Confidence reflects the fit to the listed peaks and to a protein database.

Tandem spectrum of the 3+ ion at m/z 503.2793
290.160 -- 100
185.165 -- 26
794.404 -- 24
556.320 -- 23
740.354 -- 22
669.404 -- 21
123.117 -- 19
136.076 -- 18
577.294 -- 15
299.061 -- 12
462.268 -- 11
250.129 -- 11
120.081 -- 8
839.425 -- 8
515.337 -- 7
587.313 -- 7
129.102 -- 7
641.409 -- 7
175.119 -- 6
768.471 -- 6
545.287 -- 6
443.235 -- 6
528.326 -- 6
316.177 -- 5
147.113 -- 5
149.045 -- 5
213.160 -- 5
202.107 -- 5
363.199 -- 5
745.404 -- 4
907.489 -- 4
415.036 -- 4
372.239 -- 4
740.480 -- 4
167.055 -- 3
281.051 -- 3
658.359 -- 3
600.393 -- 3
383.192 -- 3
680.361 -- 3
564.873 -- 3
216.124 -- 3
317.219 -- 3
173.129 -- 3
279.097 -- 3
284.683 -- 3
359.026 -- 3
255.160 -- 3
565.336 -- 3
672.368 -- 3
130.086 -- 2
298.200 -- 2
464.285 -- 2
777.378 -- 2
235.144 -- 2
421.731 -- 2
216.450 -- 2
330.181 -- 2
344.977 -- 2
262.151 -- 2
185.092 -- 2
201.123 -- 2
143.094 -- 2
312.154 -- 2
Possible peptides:
#1 RASGALLVYDVTSR (confidence 99%)
Calculated monoisotopic mass: 1506.8154 Da | Mass error: +0.4 ppm | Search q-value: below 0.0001 | Protein match: Rab11B, RAB family GTPase (Rab11B, D7G6B4) | Location: 96-109 | Species: Ectocarpus siliculosus | Order not shown by the fragments: R1-A5
Explained peaks:
ion	m/z
imm Y	136.08
y(1)+	175.12
y(2)+	262.15
y(3)+	363.20
b(5)+	443.24
y(4)+	462.27
a(6)+	528.33
b(6)+	556.32
y(5)+	577.29
a(7)+	641.41
b(13)-H2O++	658.36
b(7)+	669.40
y(6)+	740.35
a(8)+	740.48
b(8)+	768.47
y(7)+	839.43
Further peaks fit a co-eluting peptide: VINDTFGLK [z=2] - y(1)+ 147.11, b(2)+ 213.16, y(3)+ 317.22, y(4)+ 464.29, y(5)+ 565.34, y(6)+ 680.36, y(7)+ 794.40, y(8)+ 907.49

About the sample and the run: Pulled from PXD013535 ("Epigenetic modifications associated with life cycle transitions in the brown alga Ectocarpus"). The sample was obtained from Ectocarpus siliculosus. Proteolysis: trypsin. Spectra from Q Exactive HF-X, fragmentation method HCD.